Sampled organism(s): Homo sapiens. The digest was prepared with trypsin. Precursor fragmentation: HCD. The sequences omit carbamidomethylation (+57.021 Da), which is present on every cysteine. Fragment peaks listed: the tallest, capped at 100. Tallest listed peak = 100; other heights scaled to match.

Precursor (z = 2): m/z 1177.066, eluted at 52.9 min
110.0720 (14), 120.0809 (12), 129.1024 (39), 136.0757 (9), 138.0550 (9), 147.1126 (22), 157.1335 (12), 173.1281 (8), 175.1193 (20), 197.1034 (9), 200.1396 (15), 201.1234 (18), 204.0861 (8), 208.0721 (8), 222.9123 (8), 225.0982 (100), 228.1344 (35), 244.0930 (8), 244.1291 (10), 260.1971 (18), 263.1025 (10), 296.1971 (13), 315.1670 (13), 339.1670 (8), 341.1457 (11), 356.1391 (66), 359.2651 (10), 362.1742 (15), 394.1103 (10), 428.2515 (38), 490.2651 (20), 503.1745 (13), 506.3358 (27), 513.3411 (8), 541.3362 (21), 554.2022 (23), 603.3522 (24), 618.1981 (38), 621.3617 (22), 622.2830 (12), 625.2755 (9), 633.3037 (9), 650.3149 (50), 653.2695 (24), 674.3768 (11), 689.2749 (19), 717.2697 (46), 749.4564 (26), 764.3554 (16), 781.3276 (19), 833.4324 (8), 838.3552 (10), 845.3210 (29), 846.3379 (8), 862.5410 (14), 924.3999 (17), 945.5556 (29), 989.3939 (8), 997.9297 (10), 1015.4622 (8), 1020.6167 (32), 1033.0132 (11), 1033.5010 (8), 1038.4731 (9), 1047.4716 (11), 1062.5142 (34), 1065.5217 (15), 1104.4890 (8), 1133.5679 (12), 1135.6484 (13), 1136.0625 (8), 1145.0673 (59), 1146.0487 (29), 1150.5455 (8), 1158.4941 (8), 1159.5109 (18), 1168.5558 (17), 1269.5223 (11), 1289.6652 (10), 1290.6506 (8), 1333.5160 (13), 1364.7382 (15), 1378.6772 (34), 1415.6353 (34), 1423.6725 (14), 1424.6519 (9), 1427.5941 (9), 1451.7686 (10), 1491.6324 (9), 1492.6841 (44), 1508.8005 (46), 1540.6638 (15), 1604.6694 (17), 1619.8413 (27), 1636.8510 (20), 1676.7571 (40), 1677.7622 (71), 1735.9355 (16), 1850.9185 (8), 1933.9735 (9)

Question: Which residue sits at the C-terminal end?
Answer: It is lysine (K).

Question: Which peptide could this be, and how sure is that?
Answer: SHMM[Oxidation]DVQGSTQDSAIKDFVLK
Estimated probability: 99%
Alternatives: none

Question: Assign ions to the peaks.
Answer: y1 = 147.1126, y2 = 260.1971, y3 = 359.2651, y4 = 506.3358, y5 = 621.3617, y6 = 749.4564, y7 = 862.5410, y9 = 1020.6167, y10 = 1135.6484, y12 = 1364.7382, y13 = 1451.7686, y14 = 1508.8005, y15 = 1636.8510, y16 = 1735.9355, b2 = 225.0982, b3 = 356.1391, b4 = 503.1745, b5 = 618.1981, b6 = 717.2697, b7 = 845.3210, b9 = 989.3939, b12 = 1333.5160, b15 = 1604.6694, b17++ = 924.3999, b18++ = 997.9297, b19++ = 1047.4716, y1-H2O = 129.1024, y5-H2O = 603.3522, y15-NH3 = 1619.8413, b5-CH4SO = 554.2022, b6-CH4SO = 653.2695, b7-CH4SO = 781.3276, b8-CH4SO = 838.3552, b12-CH4SO = 1269.5223, b14-CH4SO = 1427.5941, b15-CH4SO = 1540.6638, b19-H2O++ = 1038.4731, a2 = 197.1034, a6 = 689.2749, precursor-CH4SO++ = 1145.0673, precursor-NH3++ = 1168.5558, int. VQ-CO = 200.1396, int. VQ = 228.1344, int. QD = 244.0930, int. KD = 244.1291, int. DF = 263.1025, int. DFV = 362.1742, int. MM[Oxidation]D = 394.1103, int. AIKD = 428.2515, int. KDFV = 490.2651, Imm-H = 110.0720, Imm-F = 120.0809

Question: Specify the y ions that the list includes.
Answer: y1, y2, y3, y4, y5, y6, y7, y9, y10, y12, y13, y14, y15 and y16.

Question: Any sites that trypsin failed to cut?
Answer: missed=1; after K16.